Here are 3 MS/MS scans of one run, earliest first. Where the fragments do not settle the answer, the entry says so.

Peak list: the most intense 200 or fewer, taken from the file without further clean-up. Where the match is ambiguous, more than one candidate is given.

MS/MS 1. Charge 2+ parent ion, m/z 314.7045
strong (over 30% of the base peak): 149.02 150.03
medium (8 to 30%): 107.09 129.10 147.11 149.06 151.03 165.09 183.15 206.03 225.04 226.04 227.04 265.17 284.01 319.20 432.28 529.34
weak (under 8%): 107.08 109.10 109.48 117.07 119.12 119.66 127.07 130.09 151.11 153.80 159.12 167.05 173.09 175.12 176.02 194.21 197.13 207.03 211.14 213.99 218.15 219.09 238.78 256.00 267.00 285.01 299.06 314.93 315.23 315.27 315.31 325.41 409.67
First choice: unknown

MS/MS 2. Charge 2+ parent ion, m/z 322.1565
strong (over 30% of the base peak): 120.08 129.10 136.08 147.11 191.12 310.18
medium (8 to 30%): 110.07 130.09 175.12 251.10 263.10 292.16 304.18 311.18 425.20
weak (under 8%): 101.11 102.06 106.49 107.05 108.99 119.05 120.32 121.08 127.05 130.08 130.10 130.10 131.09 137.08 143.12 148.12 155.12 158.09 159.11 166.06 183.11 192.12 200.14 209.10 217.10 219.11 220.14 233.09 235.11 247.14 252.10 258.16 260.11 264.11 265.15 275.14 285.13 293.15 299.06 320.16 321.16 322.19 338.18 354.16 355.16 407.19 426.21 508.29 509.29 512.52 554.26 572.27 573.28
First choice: unknown

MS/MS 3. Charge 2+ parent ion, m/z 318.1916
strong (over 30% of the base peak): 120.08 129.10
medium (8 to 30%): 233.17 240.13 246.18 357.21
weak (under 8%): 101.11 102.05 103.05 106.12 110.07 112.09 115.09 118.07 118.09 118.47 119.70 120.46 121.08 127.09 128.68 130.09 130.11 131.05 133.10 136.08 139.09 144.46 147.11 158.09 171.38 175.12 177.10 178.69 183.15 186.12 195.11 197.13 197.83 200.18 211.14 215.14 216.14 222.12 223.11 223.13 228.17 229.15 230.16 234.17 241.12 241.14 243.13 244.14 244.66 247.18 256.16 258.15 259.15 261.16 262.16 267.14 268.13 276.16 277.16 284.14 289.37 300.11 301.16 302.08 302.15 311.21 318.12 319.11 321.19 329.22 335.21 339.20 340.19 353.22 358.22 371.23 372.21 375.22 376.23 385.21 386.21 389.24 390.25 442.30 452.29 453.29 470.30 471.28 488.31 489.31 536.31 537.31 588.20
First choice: not identified

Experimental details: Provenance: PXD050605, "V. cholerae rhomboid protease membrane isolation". Species sampled: Vibrio cholerae O1 biovar El Tor str. N16961. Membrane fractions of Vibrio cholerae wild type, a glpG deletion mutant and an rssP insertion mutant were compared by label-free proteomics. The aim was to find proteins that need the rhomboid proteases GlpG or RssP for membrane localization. Conditions of this sample: strain: N16961; material: membrane fraction; fraction: gel band 10. Protein cleavage by trypsin. Instrument for these spectra: Orbitrap Fusion Lumos.